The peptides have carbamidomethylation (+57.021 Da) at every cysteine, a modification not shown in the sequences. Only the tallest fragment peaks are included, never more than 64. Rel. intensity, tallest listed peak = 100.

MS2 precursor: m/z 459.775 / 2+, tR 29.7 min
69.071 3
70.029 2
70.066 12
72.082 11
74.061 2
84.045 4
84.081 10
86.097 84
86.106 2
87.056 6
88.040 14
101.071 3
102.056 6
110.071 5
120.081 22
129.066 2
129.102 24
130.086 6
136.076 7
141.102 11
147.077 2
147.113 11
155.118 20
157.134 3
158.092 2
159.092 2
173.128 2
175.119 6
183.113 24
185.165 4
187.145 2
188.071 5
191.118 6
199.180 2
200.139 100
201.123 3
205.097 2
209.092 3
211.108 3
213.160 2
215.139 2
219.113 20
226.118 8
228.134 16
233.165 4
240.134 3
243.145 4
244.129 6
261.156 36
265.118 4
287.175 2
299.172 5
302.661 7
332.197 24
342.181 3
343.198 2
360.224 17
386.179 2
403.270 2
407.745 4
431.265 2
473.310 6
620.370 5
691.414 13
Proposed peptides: {"NIAFLVNK": "99%"}
Formula: C43H71N11O11
Share of listed intensity explained: 70%
Bonds covered: 6 of 7
Protein: Adenylosuccinate synthetase (EmuJ_001056900, A0A068YL28)
Organism: Echinococcus multilocularis
Neutral mass: 917.535 Da
Fragment annotation: {"a2": 200.14, "immonium L/I": 86.10, "y2": 261.16, "int(IAF)": 332.20, "y1-H2O": 129.10, "immonium F": 120.08, "int(AF)": 219.11, "y3": 360.22, "b2": 228.13, "y6": 691.41, "immonium V": 72.08, "y1": 147.11, "immonium K-NH3": 84.08, "y2-NH3": 244.13, "int(AF-CO)": 191.12, "y4": 473.31, "a1": 87.06, "y1-NH3": 130.09, "y5": 620.37, "b3": 299.17, "y2-H2O": 243.15, "int(LV-CO)": 185.17, "b2-NH3": 211.11, "int(LV)": 213.16, "int(AFLV)": 431.27, "y3-NH3": 343.20}

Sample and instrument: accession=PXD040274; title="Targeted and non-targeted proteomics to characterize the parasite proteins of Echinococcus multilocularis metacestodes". Organism: Echinococcus multilocularis. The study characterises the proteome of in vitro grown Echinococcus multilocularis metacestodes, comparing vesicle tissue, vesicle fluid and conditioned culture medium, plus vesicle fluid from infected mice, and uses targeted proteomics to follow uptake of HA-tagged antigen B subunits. Experimental condition: material: metacestode vesicle tissue; method: nanoLC C18, Q Exactive, data-dependent label-free. The proteins had been digested by trypsin. Fragmentation | HCD.